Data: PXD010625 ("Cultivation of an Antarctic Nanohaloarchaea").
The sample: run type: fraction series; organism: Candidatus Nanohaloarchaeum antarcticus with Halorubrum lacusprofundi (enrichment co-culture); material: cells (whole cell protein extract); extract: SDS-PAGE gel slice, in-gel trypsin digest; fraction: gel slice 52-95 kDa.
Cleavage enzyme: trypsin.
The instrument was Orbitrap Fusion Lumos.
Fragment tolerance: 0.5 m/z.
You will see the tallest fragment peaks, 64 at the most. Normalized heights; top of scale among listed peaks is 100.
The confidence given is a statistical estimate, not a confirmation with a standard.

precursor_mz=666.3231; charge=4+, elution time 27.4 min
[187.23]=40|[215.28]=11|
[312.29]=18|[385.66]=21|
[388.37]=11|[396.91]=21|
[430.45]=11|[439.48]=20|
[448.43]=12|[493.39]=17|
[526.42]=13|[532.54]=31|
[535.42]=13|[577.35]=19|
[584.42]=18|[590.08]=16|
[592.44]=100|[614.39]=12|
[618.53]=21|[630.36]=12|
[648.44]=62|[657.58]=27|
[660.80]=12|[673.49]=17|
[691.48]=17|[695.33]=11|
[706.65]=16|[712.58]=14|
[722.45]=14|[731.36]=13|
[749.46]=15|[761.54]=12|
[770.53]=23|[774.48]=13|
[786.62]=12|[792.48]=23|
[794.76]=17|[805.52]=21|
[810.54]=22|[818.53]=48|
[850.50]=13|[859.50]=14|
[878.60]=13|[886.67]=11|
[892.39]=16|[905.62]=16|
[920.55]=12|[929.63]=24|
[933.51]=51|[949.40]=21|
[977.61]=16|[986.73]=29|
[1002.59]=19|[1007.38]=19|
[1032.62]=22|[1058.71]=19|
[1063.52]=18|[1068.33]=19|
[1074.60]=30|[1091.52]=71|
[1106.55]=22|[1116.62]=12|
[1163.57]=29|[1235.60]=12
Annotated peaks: 187.23 [a2]; 215.28 [b2]; 388.37 [y3]; 532.54 [b8++]; 535.42 [y4]; 592.44 [y5]; 673.49 [y6-H2O]; 691.48 [y6]; 695.33 [b11++]; 731.36 [b6-H2O]; 749.46 [b6]; 805.52 [y7]; 878.60 [b7]; 920.55 [y8]; 929.63 [b16++]; 977.61 [y9]; 986.73 [b17++]; 1074.60 [y10]; 1163.57 [b9]
Sequence: TIEMHHEE(+57.02)VPKAEPGDNVGFNVR, probability 0.20 / TIEMHHEEVPKAE(+57.02)PGDNVGFNVR, probability 0.15 / TIEMH(+57.02)HEEVPKAEPGDNVGFNVR, probability 0.10 / TIEMHH(+57.02)EEVPKAEPGDNVGFNVR, probability 0.10